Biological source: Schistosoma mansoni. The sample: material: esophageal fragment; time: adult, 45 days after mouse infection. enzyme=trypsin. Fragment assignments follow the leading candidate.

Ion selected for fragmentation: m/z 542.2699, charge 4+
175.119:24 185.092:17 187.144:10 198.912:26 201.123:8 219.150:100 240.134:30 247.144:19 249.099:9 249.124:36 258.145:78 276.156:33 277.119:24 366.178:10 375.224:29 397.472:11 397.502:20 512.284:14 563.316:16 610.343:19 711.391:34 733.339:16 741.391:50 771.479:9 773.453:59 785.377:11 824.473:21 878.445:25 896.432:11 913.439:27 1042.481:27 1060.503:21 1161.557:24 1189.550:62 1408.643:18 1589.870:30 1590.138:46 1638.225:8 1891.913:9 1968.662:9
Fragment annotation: a2+ (219.150), b2+ (247.144), y2-H2O+ (258.145), y2+ (276.156), int HVE (366.178), y3+ (375.224), y4+ (512.284), y6+ (741.391), y7+ (878.445), b14++ (896.432), b11-NH3+ (1408.643)
Candidates:
1. VFEEIRQEQEHTQHVEK (0.90)
Chemical formula: C93H144N28O32; Monoisotopic mass: 2165.0501 Da; Backbone bonds with an ion: 6 of 16; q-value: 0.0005; Order not shown by the fragments: V1-F2, E3-E10, T12-Q13, E16-K17